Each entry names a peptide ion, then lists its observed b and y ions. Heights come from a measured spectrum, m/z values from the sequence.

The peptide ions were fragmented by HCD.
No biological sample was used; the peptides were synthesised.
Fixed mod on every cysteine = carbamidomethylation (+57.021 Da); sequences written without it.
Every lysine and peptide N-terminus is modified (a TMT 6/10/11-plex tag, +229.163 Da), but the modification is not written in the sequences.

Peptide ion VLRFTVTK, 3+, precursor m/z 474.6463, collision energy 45
[299.716, 310] b3^2
[329.239, 999] b1
[373.250, 20] b4^2
[376.276, 549] y1
[423.774, 60] b5^2
[442.323, 460] b2
[473.308, 30] b6^2
[477.323, 889] y2
[490.808, 20] y6^2
[523.832, 20] b7^2
[547.350, 40] y7^2
[576.392, 250] y3
[598.424, 30] b3
[677.440, 150] y4
[745.492, 20] b4
[824.508, 90] y5
[846.540, 40] b5
[945.608, 10] b6
[1046.656, 20] b7

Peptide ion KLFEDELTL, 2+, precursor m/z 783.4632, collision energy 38
[132.102, 20] y1
[233.150, 120] y2
[488.815, 100] b4^2
[546.329, 979] b5^2
[587.428, 70] b1
[610.850, 999] b6^2
[667.392, 310] b7^2
[700.512, 30] b2
[717.916, 110] b8^2
[847.581, 20] b3
[976.623, 20] b4
[1091.650, 80] b5
[1220.693, 90] b6
[1333.777, 20] b7

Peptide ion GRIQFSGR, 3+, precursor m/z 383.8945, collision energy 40
[175.119, 999] y1
[222.150, 170] b2^2
[232.140, 150] y2
[278.692, 30] b3^2
[287.192, 160] b1
[319.172, 390] y3
[342.721, 110] b4^2
[443.293, 30] b2
[459.772, 30] b6^2
[466.241, 310] y4
[556.377, 120] b3
[594.299, 180] y5
[707.383, 160] y6

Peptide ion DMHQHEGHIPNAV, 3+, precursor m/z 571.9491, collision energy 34
[118.086, 50] y1
[189.123, 50] y2
[303.166, 20] y3
[307.152, 20] b3^2
[345.197, 90] b1
[371.181, 60] b4^2
[400.219, 170] y4
[439.711, 80] b5^2
[476.238, 60] b2
[504.232, 180] b6^2
[513.303, 10] y5
[532.743, 230] b7^2
[601.272, 999] b8^2
[613.297, 130] b3
[657.814, 290] b9^2
[741.355, 100] b4
[763.362, 40] b11^2
[798.881, 10] b12^2
[878.414, 40] b5
[1007.457, 40] b6
[1064.478, 40] b7

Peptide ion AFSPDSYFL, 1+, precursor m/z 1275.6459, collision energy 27
[301.207, 200] b1
[448.276, 430] b2
[535.308, 829] b3
[741.345, 200] y6
[747.387, 999] b5
[828.377, 70] y7
[834.419, 350] b6
[975.446, 50] y8
[997.483, 639] b7
[1144.551, 569] b8

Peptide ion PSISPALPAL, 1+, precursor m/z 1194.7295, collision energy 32
[300.192, 190] y3
[413.276, 40] y4
[414.255, 240] b2
[527.339, 410] b3
[581.366, 50] y6
[614.371, 789] b4
[668.398, 20] y7
[711.424, 20] b5
[781.482, 20] y8
[782.461, 809] b6
[895.545, 999] b7
[992.598, 20] b8
[1063.635, 80] b9

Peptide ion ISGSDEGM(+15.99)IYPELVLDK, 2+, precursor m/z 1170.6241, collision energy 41
[343.254, 400] b1
[376.276, 999] y1
[430.286, 190] b2
[487.308, 90] b3
[491.303, 230] y2
[574.340, 100] b4
[604.387, 230] y3
[689.367, 420] b5
[703.455, 90] y4
[816.539, 70] y5
[818.409, 150] b6
[875.431, 260] b7
[945.582, 10] y6
[1022.466, 70] b8
[1042.635, 150] y7
[1135.550, 20] b9
[1205.698, 30] y8

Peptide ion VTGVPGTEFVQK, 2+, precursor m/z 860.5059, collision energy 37
[329.239, 410] b1
[376.276, 330] y1
[430.286, 210] b2
[487.308, 999] b3
[504.334, 380] y2
[567.821, 40] y8^2
[586.376, 759] b4
[603.403, 180] y3
[683.429, 10] b5
[740.450, 30] b6
[750.471, 160] y4
[841.498, 30] b7
[879.514, 60] y5
[970.541, 70] b8
[1037.583, 50] y7
[1117.609, 90] b9
[1134.636, 599] y8
[1216.677, 40] b10
[1233.704, 20] y9
[1290.725, 40] y10
[1344.736, 20] b11
[1391.773, 70] y11

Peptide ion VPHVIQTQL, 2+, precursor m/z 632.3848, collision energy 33
[132.102, 10] y1
[260.160, 160] y2
[329.239, 430] b1
[331.713, 969] b4^2
[361.208, 190] y3
[388.255, 549] b5^2
[426.291, 30] b2
[452.284, 999] b6^2
[489.267, 70] y4
[502.808, 380] b7^2
[563.350, 529] b3
[566.837, 340] b8^2
[602.351, 30] y5
[662.419, 579] b4
[775.503, 480] b5
[903.561, 200] b6
[935.531, 30] y8
[1004.609, 50] b7

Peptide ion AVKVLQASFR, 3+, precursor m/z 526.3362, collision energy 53
[175.119, 884] y1
[301.207, 999] b1
[322.187, 149] y2
[379.270, 861] b3^2
[400.276, 517] b2
[409.219, 115] y3
[428.805, 678] b4^2
[480.257, 138] y4
[485.347, 402] b5^2
[549.376, 184] b6^2
[608.315, 103] y5
[721.399, 103] y6
[757.534, 34] b3
[820.468, 92] y7

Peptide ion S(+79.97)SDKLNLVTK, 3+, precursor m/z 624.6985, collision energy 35
[376.276, 779] y1
[397.169, 190] b1
[477.323, 999] y2
[478.746, 210] b4^2
[535.288, 240] b5^2
[576.392, 629] y3
[599.228, 340] b3
[637.434, 979] y7^2
[648.852, 310] b7^2
[689.476, 290] y4
[694.948, 80] y8^2
[698.386, 210] b8^2
[738.464, 300] y9^2
[803.519, 260] y5
[916.603, 100] y6

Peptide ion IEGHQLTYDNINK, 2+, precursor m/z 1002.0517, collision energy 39
[343.254, 666] b1
[376.276, 688] y1
[472.297, 999] b2
[490.319, 866] y2
[504.787, 89] b7^2
[529.318, 511] b3
[603.403, 266] y3
[666.377, 866] b4
[700.854, 67] b10^2
[717.446, 755] y4
[794.436, 999] b5
[832.473, 244] y5
[907.520, 422] b6
[995.536, 355] y6
[1008.568, 244] b7
[1096.584, 400] y7
[1209.668, 222] y8
[1286.658, 377] b9
[1337.726, 133] y9
[1400.701, 200] b10